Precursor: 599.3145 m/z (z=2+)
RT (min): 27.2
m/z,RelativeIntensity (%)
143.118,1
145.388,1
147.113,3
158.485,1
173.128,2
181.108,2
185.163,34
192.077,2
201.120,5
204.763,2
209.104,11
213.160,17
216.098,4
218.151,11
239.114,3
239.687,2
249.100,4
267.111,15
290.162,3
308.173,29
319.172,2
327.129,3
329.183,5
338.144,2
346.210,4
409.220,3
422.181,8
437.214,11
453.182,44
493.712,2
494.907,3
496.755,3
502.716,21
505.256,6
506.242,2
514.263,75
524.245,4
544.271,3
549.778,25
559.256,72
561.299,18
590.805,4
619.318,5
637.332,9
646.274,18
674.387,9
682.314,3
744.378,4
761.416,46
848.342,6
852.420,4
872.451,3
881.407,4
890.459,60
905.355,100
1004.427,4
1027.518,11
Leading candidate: VAHESISQQAK
Estimated probability: 99%
Elemental formula: C50H84N16O18
Calculated monoisotopic mass: 1196.6149 Da
Mass error: -0.4 ppm
Stretches of unproven order: S7-Q8
What each peak is: y1 = 147.11; y2 = 218.15; y3 = 346.21; y5 = 561.30; y6 = 674.39; y7 = 761.42; y8 = 890.46; y9 = 1027.52; y9^2+ = 514.26; y10^2+ = 549.78; b3 = 308.17; b4 = 437.21; b5 = 524.25; b6 = 637.33; b6^2+ = 319.17; b8 = 852.42; y2-17 = 201.12; y3-17 = 329.18; y5-17 = 544.27; y8-18 = 872.45; y9-18^2+ = 505.26; b3-18 = 290.16; b5-18 = 506.24; b6-18 = 619.32; a2 = 143.12; a4 = 409.22; precursor-17^2+ = 590.81; int AH-28 = 181.11; int AH = 209.10; int SQ = 216.10; int HE-28 = 239.11; int HE-18 = 249.10; int HE = 267.11; int AHE = 338.14

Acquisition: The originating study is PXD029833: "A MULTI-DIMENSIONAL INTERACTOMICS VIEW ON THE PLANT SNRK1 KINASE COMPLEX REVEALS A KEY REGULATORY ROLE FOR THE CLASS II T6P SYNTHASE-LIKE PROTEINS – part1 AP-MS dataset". The sample is from Arabidopsis thaliana. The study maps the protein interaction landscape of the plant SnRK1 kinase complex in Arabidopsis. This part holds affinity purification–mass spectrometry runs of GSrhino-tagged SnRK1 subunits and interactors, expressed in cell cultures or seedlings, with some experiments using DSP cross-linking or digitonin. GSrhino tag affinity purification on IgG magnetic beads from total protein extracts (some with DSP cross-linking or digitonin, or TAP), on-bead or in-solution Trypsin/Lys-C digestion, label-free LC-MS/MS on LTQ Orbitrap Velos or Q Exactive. The digest was prepared with trypsin.